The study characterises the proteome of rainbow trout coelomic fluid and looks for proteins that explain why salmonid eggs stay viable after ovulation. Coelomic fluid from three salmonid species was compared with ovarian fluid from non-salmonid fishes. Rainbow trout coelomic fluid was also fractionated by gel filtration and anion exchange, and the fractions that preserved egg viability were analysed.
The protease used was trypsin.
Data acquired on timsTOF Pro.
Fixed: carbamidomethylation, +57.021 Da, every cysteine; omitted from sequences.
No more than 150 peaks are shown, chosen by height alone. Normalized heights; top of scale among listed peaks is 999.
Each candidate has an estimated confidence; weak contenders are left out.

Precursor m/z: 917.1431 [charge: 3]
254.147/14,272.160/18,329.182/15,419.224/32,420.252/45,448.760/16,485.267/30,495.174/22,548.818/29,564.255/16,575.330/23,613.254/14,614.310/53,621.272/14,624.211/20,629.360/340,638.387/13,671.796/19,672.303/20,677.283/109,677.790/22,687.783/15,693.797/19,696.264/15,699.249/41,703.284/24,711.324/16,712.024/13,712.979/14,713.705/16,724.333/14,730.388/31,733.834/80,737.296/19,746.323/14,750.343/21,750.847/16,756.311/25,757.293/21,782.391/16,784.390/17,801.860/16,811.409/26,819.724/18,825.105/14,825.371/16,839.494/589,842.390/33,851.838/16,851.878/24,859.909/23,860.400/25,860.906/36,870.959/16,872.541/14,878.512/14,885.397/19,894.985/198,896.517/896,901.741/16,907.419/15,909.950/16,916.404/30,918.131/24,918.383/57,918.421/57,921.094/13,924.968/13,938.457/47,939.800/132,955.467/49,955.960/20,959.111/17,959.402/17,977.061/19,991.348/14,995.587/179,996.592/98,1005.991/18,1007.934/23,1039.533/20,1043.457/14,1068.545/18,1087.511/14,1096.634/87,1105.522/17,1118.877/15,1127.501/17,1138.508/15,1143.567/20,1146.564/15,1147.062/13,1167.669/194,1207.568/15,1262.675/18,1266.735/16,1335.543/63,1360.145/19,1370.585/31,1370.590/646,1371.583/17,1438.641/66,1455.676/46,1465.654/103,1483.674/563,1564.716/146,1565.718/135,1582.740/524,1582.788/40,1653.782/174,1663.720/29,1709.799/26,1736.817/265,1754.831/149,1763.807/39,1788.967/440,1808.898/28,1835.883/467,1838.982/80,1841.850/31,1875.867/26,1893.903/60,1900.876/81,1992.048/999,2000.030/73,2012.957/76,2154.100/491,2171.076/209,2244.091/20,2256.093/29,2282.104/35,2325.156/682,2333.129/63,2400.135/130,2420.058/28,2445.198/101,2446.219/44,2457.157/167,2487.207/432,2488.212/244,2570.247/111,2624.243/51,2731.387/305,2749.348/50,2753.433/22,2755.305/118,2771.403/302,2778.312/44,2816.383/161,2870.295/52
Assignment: IGNSLENNGNNNELVATVGPIPLGNTK
Chance of being right: 99%
Molecular formula: C116H193N35O42; Monoisotopic mass: 2748.4042 Da; Intensity explained: 43%; Backbone bonds with an ion: 13 of 26; Protein: Uncharacterized protein LOC113041681 isoform X1 (LOC113041681, A0A6P6J6Z2); Protein positions: 258-284; Order taken from the database: I1-L5, G9-N11, N12-E13, P20-I21, P22-L23, G24-K27
Fragment matches: 896.52 y9, 1370.59 b13, 839.49 y8, 1483.67 b14, 1582.74 b15, 1835.88 b18-H2O, 629.36 y6, 1736.82 b17-H2O, 1167.67 y12, 995.59 y10, 1653.78 b16, 1754.83 b17, 1564.72 b15-H2O, 1565.72 b15-H2O iso1, 1465.65 b14-H2O, 996.59 y10 iso1, 1096.63 y11, 1893.90 b19-NH3, 614.31 b6, 1455.68 a14, 420.25 y8^2, 842.39 b8, 419.22 y4, 485.27 b5, 548.82 y11^2, 575.33 y12-H2O^2, 1068.55 y21^2, 272.16 internal-VAT, 1127.50 b11, 1371.58 b13 iso1, 711.32 b7-NH3, 825.37 b8-NH3, 1266.74 y13, 448.76 y9^2, 329.18 internal-ATVG, 254.15 internal-VGP, 878.51 y9-H2O